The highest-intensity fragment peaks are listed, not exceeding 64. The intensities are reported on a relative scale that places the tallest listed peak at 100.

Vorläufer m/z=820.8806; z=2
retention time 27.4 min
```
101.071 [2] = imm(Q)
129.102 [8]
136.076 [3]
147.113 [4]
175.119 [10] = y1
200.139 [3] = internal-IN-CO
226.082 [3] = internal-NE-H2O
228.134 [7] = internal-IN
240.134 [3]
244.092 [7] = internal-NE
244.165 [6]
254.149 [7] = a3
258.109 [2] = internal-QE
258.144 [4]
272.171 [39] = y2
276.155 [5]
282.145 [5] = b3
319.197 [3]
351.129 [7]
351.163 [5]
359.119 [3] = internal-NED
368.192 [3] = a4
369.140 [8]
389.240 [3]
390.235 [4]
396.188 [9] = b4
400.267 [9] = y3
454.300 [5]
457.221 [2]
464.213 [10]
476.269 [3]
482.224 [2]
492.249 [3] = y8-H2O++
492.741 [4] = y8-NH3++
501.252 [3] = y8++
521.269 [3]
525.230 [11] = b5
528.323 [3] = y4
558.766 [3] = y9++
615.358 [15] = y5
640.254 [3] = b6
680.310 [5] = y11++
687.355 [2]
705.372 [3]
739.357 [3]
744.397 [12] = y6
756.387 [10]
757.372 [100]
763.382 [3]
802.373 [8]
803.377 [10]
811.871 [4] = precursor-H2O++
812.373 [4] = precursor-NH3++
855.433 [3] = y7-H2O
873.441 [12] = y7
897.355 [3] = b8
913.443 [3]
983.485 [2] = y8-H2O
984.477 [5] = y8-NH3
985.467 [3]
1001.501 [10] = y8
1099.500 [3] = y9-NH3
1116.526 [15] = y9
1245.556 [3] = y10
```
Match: (-17.03)-QGINEDQEESQKPR
Confidence: 99%
Modified residues: cyclisation to pyroglutamate on the N-terminus | Chemical formula: C66H105N21O28 | Bonds covered: 11 of 13 | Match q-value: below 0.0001 | Source protein: tRNA methyltransferase 10 homolog A (TRMT10A, Q8TBZ6) | Location: 19-32 | Organism: Homo sapiens | Neutral mass: 1639.747 Da

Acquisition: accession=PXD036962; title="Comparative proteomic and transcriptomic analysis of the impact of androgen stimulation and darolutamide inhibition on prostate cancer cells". The sample under study is from Homo sapiens. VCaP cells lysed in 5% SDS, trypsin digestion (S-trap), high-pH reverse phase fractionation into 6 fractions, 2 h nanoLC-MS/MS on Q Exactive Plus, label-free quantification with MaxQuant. Recorded for this sample: strain: VCaP; material: prostate cancer cell line. Cleaved with trypsin. Spectra from Q Exactive Plus, fragmentation method HCD.